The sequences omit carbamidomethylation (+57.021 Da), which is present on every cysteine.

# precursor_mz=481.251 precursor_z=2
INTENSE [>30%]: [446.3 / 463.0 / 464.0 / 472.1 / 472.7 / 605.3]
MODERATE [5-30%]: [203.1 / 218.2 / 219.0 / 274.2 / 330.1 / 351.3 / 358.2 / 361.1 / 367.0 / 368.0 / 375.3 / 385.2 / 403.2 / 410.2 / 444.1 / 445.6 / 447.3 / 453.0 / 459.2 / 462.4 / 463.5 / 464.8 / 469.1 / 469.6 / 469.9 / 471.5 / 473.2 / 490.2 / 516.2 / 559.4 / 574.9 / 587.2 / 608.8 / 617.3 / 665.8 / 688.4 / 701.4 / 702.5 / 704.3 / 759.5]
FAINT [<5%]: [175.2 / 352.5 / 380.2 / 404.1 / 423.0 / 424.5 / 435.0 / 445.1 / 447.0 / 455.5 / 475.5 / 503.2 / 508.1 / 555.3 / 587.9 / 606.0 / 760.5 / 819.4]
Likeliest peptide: SDAEIASLR (very strong, 99%)
PTMs: none
Share of listed intensity explained: 39%
Bond coverage: 5 of 8
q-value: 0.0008
Measured neutral mass: 960.487 Da
Peaks accounted for: 203.1: b2, 274.2: b3, 358.2: y3-NH3, 375.3: y3, 380.2: y7++, 385.2: b4-H2O, 403.2: b4, 446.3: y4, 472.7: parent-H2O++, 516.2: b5, 559.4: y5, 587.2: b6, 688.4: y6, 759.5: y7, 760.5: y7 isotope

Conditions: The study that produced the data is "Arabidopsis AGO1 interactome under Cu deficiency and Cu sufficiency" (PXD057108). Species of origin: Arabidopsis thaliana. Experimental condition: strain: Col-0; material: seedlings; time: 12 days growth; extract: Strep-Tactin affinity purification of TST-AGO1 complexes. The protease used was trypsin. Instrument used: Orbitrap Fusion. Fragmentation used: CID. Fragment m/z values are accurate only to about 0.5.